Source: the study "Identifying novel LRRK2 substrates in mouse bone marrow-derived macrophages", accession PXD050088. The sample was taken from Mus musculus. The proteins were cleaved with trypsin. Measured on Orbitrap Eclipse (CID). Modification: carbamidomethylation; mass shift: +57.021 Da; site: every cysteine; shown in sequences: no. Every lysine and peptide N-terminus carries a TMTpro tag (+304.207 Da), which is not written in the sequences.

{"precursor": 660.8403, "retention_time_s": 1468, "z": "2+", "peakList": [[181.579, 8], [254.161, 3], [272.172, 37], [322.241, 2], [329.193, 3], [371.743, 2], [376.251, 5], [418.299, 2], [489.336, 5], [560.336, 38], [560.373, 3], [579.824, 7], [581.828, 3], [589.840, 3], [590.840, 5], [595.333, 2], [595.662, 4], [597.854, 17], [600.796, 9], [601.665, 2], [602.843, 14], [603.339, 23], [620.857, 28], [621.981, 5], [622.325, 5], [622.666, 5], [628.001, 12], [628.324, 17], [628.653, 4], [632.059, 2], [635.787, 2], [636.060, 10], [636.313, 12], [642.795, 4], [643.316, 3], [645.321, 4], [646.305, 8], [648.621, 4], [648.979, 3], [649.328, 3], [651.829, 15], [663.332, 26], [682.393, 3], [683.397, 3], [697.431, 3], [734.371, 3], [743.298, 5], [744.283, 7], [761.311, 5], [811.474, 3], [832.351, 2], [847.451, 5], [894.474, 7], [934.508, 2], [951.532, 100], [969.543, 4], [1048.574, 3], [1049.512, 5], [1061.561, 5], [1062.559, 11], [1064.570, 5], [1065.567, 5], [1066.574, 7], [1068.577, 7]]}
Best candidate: ALAHNGT[+79.9663]PR
Conf.: confident, 99%
Modified residues: phosphorylation on T7 | Molecular formula: C47[13C]7H91N16[15N]2O18P | Calculated mass: 1319.6672 Da | Precursor error: -0.9 ppm | Bond coverage: 6 of 8 | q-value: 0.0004 | Protein match: Ras-related GTP-binding protein C (Rragc, Q99K70) | Species: Mus musculus
Peak identities: 254.16 is y2-18 | 272.17 is y2 | 376.25 is b1 | 489.34 is b2 | 560.37 is b3 | 651.83 is parent-18^2 | 663.33 is y6-98 | 697.43 is b4 | 734.37 is y7-98 | 743.30 is y6-18 | 744.28 is y6-17 | 761.31 is y6 | 811.47 is b5 | 832.35 is y7 | 847.45 is y8-98 | 951.53 is b7-98 | 1049.51 is b7